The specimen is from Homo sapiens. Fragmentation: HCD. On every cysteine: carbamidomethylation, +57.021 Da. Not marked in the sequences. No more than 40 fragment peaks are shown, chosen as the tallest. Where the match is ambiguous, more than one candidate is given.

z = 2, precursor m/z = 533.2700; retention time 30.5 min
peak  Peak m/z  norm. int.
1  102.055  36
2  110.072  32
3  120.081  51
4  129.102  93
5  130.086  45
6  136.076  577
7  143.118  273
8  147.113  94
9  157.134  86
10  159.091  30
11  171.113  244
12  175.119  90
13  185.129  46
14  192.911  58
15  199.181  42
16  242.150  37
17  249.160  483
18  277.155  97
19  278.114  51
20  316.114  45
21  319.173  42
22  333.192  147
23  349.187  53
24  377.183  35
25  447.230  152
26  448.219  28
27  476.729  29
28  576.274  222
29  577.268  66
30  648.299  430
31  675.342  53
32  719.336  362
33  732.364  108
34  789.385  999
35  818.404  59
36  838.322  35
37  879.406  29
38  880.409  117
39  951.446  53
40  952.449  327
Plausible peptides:
- IYGGVEGGGTR | 99%
PTMs: none | Chemical formula: C45H72N14O16 | Calculated mass: 1064.5251 Da | Error: +0.4 ppm | Backbone bonds with an ion: 8 of 10 | From protein: N-acetyl-D-glucosamine kinase (NAGK, Q9UJ70) | Position in protein: 4-14 | Order not fixed by the main ion series: G9-T10
Peak labels:
E immonium 102.055
Y immonium 136.076
y1 175.119
a2 249.160
b2 277.155
internal YGG 278.114
y3 333.192
internal YGGV 377.183
y5 447.230
y10 2+ 476.729
y6 576.274
y7 675.342
y8 732.364
y9 789.385
y10 952.449